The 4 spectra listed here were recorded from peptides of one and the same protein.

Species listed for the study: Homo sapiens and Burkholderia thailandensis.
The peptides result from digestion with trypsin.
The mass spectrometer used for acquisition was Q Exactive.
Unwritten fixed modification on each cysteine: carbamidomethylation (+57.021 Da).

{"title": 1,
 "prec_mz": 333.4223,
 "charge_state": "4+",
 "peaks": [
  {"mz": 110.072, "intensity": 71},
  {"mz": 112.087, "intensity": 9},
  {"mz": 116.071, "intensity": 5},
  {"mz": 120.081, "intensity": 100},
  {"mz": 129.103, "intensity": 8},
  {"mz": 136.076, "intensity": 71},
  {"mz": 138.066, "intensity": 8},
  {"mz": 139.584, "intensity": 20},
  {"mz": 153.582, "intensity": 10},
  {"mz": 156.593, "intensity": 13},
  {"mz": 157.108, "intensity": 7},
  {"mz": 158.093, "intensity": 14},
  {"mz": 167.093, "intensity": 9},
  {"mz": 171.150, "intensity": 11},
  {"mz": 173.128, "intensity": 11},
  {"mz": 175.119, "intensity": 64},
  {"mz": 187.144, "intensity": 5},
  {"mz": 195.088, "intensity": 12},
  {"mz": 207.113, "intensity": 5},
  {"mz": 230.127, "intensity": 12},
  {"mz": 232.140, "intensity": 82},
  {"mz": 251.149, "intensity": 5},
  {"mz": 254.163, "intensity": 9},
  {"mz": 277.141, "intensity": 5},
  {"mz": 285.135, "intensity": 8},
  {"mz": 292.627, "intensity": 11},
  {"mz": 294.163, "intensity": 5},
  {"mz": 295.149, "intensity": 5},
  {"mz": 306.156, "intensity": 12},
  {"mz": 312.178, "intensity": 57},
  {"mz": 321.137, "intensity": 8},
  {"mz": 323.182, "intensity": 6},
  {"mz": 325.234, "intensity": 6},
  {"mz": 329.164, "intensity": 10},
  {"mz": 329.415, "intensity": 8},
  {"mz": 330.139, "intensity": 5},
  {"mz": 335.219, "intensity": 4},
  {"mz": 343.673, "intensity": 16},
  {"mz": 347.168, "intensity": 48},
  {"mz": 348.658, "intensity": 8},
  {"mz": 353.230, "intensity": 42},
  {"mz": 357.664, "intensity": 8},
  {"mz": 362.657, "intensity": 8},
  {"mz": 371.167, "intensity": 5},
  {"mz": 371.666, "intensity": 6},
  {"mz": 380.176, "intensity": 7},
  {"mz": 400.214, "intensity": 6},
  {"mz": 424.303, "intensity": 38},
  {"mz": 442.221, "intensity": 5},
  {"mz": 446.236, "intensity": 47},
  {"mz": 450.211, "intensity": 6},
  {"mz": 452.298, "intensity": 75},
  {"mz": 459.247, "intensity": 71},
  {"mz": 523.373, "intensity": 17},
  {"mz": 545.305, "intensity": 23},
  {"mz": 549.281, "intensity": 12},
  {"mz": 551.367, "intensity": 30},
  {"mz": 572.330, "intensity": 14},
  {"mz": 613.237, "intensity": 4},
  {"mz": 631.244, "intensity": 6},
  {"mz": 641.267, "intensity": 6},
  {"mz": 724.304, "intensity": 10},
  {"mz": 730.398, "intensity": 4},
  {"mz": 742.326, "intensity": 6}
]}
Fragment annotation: 120.081 is imm. F; 110.072 is imm. H; 459.247 is y3; 136.076 is imm. Y; 175.119 is y1; 312.178 is y2; 572.330 is y4; 158.093 is y1-NH3; 156.593 is y2^2+; 195.088 is internal GH; 306.156 is b3-NH3; 230.127 is y3^2+; 292.627 is b5-NH3^2+; 329.164 is parent-NH3^4+; 153.582 is b3-NH3^2+; 167.093 is internal GH-CO; 112.087 is imm. R-NH3; 321.137 is b6-NH3^2+; 329.415 is parent-NH3^4+ M+1; 285.135 is internal FH; 157.108 is y1-H2O; 380.176 is b7^2+; 371.666 is b7-NH3^2+; 641.267 is b6-NH3; 323.182 is b3; 371.167 is b7-H2O^2+; 295.149 is y2-NH3; 442.221 is y3-NH3; 730.398 is y6
Assignment: KGHYDGTIFHR
Confidence: very strong, 99%
Next best: none close

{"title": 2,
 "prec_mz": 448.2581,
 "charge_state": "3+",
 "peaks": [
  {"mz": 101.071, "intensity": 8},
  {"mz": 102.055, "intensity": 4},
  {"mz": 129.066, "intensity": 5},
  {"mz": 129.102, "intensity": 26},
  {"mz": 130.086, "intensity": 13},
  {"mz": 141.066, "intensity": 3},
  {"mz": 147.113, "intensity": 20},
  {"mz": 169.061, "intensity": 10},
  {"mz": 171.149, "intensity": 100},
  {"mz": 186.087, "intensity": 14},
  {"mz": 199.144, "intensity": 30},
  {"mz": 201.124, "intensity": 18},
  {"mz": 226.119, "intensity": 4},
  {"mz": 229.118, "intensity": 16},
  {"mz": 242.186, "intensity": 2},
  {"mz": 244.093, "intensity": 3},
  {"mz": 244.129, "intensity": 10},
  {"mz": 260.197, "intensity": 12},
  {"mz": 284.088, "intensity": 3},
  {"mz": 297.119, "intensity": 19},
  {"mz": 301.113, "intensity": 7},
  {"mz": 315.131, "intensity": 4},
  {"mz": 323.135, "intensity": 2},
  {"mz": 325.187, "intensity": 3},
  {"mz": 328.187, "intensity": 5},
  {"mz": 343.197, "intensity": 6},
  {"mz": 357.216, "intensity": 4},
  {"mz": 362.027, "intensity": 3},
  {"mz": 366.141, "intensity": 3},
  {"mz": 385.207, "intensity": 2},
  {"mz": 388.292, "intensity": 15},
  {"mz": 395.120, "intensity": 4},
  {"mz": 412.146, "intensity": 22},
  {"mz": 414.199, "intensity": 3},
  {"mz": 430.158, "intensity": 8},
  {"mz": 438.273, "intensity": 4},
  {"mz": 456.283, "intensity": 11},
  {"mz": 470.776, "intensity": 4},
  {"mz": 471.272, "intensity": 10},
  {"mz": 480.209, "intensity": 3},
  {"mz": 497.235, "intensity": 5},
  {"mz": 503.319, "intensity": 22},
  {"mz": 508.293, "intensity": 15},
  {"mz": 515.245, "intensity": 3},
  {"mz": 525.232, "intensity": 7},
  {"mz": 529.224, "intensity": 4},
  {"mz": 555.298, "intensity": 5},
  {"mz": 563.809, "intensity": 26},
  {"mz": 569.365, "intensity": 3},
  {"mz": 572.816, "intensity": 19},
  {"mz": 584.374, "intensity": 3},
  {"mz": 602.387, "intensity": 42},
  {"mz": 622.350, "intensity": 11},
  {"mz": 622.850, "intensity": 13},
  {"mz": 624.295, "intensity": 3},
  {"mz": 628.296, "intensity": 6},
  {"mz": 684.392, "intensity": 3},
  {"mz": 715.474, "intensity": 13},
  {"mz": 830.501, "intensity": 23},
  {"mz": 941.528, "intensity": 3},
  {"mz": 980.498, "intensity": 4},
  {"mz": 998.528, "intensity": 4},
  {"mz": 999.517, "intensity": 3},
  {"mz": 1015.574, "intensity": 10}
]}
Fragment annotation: 171.149 is a2; 602.387 is y5; 199.144 is b2; 563.809 is y10-H2O^2+; 129.102 is y1-H2O; 830.501 is y7; 503.319 is y4; 147.113 is y1; 572.816 is y10^2+; 297.119 is internal EGQ-H2O; 201.124 is internal VE-CO; 229.118 is internal VE; 388.292 is y3; 508.293 is y9^2+; 186.087 is internal GQ; 715.474 is y6; 622.850 is y11^2+ M+1; 130.086 is y1-NH3; 260.197 is y2; 456.283 is internal IVDK; 622.350 is y11^2+; 244.129 is internal DK; 471.272 is y8-NH3^2+; 1015.574 is y9; 101.071 is imm. Q; 430.158 is internal EGQD; 301.113 is internal GQD; 628.296 is b6; 343.197 is internal VDK; 328.187 is b3; 357.216 is a4; 102.055 is imm. E; 470.776 is y8-H2O^2+; 315.131 is internal EGQ; 414.199 is internal VEGQ; 584.374 is y5-H2O; 244.093 is internal QD; 941.528 is y8-NH3; 385.207 is b4; 242.186 is y2-H2O
Assignment: VVEGQDIVDKIK
Confidence: very strong, 99%
Next best: none close

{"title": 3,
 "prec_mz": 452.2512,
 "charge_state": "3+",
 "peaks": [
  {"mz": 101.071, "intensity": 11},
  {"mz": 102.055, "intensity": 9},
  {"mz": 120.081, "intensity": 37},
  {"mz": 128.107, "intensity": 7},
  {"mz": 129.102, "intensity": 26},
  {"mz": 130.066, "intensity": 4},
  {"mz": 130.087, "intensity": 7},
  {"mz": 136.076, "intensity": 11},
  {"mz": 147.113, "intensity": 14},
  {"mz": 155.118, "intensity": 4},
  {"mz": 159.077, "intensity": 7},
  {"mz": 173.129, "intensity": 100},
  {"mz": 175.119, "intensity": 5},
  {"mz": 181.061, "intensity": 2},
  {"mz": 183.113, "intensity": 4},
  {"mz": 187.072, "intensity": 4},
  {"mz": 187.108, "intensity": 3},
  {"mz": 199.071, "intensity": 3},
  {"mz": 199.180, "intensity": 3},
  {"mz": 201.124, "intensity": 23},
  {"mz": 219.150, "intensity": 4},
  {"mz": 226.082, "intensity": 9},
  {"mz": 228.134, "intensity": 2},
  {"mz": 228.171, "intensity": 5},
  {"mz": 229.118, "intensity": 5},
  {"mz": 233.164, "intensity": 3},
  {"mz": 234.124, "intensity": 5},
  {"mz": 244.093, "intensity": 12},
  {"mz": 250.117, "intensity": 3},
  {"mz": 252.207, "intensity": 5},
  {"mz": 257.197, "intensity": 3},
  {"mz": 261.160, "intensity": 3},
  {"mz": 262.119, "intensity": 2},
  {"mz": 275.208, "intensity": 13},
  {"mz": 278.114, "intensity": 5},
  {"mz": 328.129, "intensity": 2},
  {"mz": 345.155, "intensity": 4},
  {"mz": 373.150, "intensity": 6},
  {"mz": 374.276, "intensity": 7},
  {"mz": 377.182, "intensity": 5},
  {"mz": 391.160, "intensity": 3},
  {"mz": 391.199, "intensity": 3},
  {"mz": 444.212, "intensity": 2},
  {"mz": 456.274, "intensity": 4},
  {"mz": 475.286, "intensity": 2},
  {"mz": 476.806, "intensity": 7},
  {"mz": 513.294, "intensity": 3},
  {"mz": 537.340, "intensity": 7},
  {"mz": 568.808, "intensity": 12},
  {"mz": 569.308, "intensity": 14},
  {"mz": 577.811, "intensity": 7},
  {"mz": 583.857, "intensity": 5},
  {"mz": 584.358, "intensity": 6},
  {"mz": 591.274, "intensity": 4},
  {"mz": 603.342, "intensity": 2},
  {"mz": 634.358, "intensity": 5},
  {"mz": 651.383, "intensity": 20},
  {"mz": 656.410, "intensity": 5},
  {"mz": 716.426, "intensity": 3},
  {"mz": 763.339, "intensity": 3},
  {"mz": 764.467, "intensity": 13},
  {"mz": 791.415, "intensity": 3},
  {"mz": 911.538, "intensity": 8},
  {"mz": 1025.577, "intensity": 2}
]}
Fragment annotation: 173.129 is a2; 120.081 is imm. F; 129.102 is y1-H2O; 201.124 is b2; 651.383 is y5; 569.308 is y9-NH3^2+; 147.113 is y1; 764.467 is y6; 275.208 is y2; 568.808 is y9-H2O^2+; 244.093 is internal EN; 136.076 is imm. Y; 102.055 is imm. E; 226.082 is internal EN-H2O; 911.538 is y7; 130.087 is y1-NH3; 374.276 is y3; 577.811 is y9^2+; 537.340 is y4; 373.150 is internal ENF-H2O; 228.171 is internal VK; 634.358 is y5-NH3; 234.124 is internal NF-CO; 278.114 is internal NY; 377.182 is internal NYV; 229.118 is internal VE; 456.274 is y7^2+; 183.113 is b2-H2O; 591.274 is b5; 257.197 is y2-H2O; 513.294 is y8^2+; 250.117 is internal NY-CO; 233.164 is internal FL-CO; 391.199 is internal LNY; 391.160 is internal ENF; 261.160 is internal FL; 1025.577 is y8; 262.119 is internal NF; 228.134 is internal LN; 444.212 is b4
Assignment: TVENFLNYVKK
Confidence: very strong, 99%
Next best: none close

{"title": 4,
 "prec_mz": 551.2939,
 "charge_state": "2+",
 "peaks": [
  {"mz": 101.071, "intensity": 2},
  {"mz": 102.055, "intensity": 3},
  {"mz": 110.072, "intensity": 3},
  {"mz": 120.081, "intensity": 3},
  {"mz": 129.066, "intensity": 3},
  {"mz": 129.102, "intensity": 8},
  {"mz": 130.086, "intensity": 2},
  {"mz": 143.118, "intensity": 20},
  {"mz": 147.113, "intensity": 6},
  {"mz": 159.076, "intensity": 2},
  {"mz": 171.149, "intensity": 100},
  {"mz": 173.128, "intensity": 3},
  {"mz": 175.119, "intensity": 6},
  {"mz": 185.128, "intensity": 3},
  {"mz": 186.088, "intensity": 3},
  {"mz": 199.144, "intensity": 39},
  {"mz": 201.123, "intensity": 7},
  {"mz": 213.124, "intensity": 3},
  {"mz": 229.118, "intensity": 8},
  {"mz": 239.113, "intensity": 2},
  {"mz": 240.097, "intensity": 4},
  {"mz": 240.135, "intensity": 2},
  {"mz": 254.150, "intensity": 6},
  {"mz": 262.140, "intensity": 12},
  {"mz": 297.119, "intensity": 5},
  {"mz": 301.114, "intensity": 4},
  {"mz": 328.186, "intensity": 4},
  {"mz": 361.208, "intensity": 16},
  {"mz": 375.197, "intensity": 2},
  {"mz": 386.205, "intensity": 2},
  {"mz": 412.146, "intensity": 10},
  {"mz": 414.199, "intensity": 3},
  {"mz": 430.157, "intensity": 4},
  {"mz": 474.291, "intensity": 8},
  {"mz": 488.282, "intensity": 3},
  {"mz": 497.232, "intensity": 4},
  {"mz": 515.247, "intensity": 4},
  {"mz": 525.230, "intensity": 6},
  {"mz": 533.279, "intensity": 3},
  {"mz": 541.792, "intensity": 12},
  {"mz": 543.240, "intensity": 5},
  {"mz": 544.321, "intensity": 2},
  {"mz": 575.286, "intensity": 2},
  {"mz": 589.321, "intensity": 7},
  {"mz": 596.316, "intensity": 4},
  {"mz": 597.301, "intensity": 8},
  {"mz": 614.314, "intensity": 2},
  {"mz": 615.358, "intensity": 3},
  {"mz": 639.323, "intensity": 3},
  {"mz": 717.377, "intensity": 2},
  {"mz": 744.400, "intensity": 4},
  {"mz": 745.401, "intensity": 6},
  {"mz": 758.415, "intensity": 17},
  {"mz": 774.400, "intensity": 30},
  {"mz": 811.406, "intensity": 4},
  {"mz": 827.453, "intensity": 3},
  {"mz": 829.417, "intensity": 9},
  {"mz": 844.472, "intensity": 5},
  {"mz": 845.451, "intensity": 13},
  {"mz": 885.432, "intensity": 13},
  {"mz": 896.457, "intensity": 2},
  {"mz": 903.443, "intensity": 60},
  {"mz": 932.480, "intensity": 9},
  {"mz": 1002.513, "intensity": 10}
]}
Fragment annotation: 171.149 is a2; 903.443 is y8; 199.144 is b2; 774.400 is y7; 361.208 is y3; 885.432 is y8-H2O; 262.140 is y2; 1002.513 is y9; 229.118 is internal VE; 129.102 is y1-H2O; 474.291 is y4; 201.123 is internal VE-CO; 589.321 is y5; 147.113 is y1; 328.186 is b3; 430.157 is internal EGQD; 301.114 is internal GQD; 102.055 is imm. E; 414.199 is internal VEGQ; 186.088 is internal GQ; 130.086 is y1-NH3; 101.071 is imm. Q; 717.377 is y6
Assignment: VVEGQDIVDK
Confidence: very strong, 99%
Next best: none close

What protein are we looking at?
Peptidyl-prolyl cis-trans isomerase (C7S16_1276, A0AAW9CYJ9, Burkholderia thailandensis).

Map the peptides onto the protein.
TVENFLNYVKK (23-33), KGHYDGTIFHR (33-43), VVEGQDIVDK (126-135), VVEGQDIVDKIK (126-137).

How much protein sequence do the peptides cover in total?
The protein has 163 residues and they cover 33 of them (20%).